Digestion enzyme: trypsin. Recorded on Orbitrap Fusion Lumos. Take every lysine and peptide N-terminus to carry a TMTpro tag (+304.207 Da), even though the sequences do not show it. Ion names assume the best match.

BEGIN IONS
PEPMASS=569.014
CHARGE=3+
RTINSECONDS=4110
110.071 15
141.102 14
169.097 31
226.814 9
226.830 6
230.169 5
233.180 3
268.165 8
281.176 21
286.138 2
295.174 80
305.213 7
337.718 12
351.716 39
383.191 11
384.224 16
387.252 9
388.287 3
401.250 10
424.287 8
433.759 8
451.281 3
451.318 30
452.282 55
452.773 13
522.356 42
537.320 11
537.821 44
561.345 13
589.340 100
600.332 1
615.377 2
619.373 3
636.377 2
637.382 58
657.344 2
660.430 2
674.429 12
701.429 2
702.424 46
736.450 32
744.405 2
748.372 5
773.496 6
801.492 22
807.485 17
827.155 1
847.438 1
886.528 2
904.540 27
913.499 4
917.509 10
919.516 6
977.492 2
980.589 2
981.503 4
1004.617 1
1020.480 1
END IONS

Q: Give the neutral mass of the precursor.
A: First m/z − 1.00728, then × 3: 1704.020 Da.

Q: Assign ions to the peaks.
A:
y1 +K 451.318
y2 +A 522.356
y3 +D 637.382
y4 +V 736.450
y5 +A 807.485
y6 +P 904.540
y6++ 452.773
b1 +F 452.282
b2 +H 589.340
b2++ 295.174
b3 +L 702.424
b3++ 351.716
b4 +V 801.492
b4++ 401.250
y3-H2O 619.373
y6-H2O 886.528
a1 424.287
a2 561.345
a3 674.429
a4 773.496
int PA-CO 141.102
int PA 169.097
int VPA 268.165
int AVD 286.138
int PAVD 383.191
Imm-H 110.071
cleaved tag 305.213

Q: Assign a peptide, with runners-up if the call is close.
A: FHLVPAVDAK, very strong, 99%

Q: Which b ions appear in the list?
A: b1, b2, b3 and b4.